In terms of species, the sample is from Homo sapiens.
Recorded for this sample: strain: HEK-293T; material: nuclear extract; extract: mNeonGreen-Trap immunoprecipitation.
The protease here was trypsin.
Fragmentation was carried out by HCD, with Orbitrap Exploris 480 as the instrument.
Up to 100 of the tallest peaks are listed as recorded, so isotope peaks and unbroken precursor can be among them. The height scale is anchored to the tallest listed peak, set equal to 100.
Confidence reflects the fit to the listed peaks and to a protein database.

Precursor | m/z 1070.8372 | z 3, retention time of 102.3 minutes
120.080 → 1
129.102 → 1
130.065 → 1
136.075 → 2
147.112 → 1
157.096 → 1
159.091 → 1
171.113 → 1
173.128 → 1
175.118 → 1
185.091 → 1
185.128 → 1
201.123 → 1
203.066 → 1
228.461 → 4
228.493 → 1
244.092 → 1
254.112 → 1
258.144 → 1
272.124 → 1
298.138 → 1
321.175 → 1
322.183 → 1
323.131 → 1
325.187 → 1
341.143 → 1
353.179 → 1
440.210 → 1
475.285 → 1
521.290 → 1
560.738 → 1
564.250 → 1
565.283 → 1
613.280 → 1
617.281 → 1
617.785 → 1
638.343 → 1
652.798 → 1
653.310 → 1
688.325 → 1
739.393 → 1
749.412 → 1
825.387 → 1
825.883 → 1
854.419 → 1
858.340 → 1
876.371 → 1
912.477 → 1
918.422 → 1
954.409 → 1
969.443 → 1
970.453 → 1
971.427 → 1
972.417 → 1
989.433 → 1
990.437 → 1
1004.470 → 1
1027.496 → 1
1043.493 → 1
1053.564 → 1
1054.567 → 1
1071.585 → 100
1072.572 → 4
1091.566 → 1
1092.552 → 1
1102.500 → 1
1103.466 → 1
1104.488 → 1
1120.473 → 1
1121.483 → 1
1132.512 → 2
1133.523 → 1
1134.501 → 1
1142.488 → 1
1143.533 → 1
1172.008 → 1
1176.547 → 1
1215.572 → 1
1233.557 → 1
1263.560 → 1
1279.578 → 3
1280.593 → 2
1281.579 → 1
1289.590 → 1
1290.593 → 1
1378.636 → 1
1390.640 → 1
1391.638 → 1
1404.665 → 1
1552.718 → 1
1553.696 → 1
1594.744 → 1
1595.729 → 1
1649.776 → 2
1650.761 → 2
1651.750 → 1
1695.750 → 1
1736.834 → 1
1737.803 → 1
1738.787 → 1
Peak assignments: 147.112 (y1), 475.285 (y4), 638.343 (y5), 739.393 (y6), 854.419 (y7), 969.443 (y8), 1132.512 (y9), 1279.578 (y10), 1378.636 (y11), 1552.718 (y13), 1649.776 (y14), 825.387 (y14²⁺), 1736.834 (y15), 918.422 (y16²⁺), 203.066 (b2), 989.433 (b10), 1120.473 (b11), 1233.557 (b12), 129.102 (y1-H2O), 298.138 (b3-H2O), 858.340 (b9-H2O), 971.427 (b10-H2O), 972.417 (b10-NH3), 1103.466 (b11-NH3), 1215.572 (b12-H2O), 254.112 (int SPS-H2O), 258.144 (int SLG), 272.124 (int SPS), 120.080 (imm F), 136.075 (imm Y), 825.883 (y14²⁺ M+1), 970.453 (y8 M+1), 990.437 (b10 M+1), 1121.483 (b11 M+1), 1133.523 (y9 M+1)
Likeliest peptide: DSLGGNCQTIMIAAVSPSSVFYDDTYNTLK
Est. probability: 99%
Alternative assignments: none
Molecular formula: C139H216N34O49S2 | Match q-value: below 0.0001 | Source protein: Kinesin-like protein KIF18A (KIF18A, Q8NI77) | Residues: 318-347